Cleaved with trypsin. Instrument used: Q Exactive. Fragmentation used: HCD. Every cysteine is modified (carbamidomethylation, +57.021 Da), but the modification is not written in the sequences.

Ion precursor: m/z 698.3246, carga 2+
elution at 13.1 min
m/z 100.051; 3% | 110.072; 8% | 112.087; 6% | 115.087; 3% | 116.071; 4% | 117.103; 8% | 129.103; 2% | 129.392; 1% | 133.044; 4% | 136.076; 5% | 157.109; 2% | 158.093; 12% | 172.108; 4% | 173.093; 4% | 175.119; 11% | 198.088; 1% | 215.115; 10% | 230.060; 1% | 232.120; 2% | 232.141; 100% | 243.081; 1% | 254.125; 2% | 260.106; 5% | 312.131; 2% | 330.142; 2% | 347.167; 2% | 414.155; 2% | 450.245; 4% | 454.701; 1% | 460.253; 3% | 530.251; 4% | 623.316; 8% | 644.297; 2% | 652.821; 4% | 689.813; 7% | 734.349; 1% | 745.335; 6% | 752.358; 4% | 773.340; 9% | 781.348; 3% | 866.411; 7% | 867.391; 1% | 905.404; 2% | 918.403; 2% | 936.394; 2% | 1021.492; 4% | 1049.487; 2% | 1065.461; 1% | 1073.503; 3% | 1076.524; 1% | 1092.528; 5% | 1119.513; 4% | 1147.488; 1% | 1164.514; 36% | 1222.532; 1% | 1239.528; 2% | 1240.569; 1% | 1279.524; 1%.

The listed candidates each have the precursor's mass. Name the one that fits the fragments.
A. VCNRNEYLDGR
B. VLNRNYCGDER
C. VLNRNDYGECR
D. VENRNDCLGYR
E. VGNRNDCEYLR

A = VCNRNEYLDGR.

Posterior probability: 99%
Ion assignments: 112.087 imm. R-NH3 | 133.044 imm. C(cam) | 136.076 imm. Y | 157.109 y1-H2O | 158.093 y1-NH3 | 175.119 y1 | 215.115 y2-NH3 | 232.141 y2 | 260.106 b2 | 330.142 y3-NH3 | 347.167 y3 | 460.253 y4 | 530.251 b4 | 623.316 y5 | 644.297 b5 | 689.813 prec-NH3^2+ | 734.349 y6-H2O | 752.358 y6 | 773.340 b6 | 866.411 y7 | 936.394 b7 | 1021.492 a8 | 1049.487 b8 | 1119.513 y9-NH3 | 1147.488 b9-NH3 | 1164.514 b9